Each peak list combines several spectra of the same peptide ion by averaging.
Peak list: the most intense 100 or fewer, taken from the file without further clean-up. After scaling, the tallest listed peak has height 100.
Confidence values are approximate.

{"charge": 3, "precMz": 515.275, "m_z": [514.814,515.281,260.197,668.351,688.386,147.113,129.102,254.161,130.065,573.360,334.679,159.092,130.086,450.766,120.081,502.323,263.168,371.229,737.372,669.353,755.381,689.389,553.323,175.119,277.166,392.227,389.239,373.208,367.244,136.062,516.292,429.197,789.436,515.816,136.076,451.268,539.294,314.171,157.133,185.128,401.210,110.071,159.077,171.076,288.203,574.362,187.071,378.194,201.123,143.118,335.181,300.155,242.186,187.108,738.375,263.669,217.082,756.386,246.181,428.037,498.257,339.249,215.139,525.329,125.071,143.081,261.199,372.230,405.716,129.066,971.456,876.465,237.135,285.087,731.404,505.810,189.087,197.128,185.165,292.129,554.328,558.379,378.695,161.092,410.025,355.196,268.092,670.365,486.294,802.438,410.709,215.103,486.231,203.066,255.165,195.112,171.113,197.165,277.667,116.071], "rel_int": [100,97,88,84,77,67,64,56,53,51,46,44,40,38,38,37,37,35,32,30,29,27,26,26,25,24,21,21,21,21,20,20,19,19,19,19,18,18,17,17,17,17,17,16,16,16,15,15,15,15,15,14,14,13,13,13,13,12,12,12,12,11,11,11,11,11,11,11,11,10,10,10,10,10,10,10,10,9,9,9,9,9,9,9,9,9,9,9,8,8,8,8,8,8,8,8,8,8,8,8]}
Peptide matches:
* PRIWDSTDALELK (almost certain)
PTMs: none | Formula: C69H110N18O22 | Monoisotopic mass: 1542.8042 Da | Matched intensity: 65% | Backbone bonds with an ion: 11 of 12
Fragment matches: 129.102 y1-H2O, 130.086 y1-NH3, 147.113 y1, 157.133 AL-CO internal, 159.077 DA-CO internal, 159.092 immonium W, 161.092 ST-CO internal, 171.076 ST-H2O internal, 175.119 b3-H2O++, 185.128 AL internal, 187.071 DA internal, 189.087 ST internal, 203.066 DS internal, 217.082 TD internal, 237.135 b2-NH3, 242.186 y2-H2O, 254.161 b2, 255.165 b2 13C, 260.197 y2, 261.199 y2 13C, 277.166 b4++, 277.667 b4++ 13C, 300.155 DAL internal, 314.171 ALE internal, 334.679 b5++, 335.181 b5++ 13C, 339.249 a3, 367.244 b3, 371.229 y3-H2O, 372.230 y3-H2O 13C, 378.194 b6++, 378.695 b6++ 13C, 389.239 y3, 429.197 DALE internal, 486.231 b8++, 502.323 y4, 515.281 p+++, 525.329 a4, 553.323 b4, 554.328 b4 13C, 573.360 y5, 574.362 y5 13C, 668.351 b5, 669.353 b5 13C, 670.365 b5 13C2, 688.386 y6, 689.389 y6 13C, 737.372 b6-H2O, 738.375 b6-H2O 13C, 755.381 b6, 756.386 b6 13C, 789.436 y7, 876.465 y8, 971.456 b8

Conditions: Taxon: Escherichia coli. Dissociation method: HCD.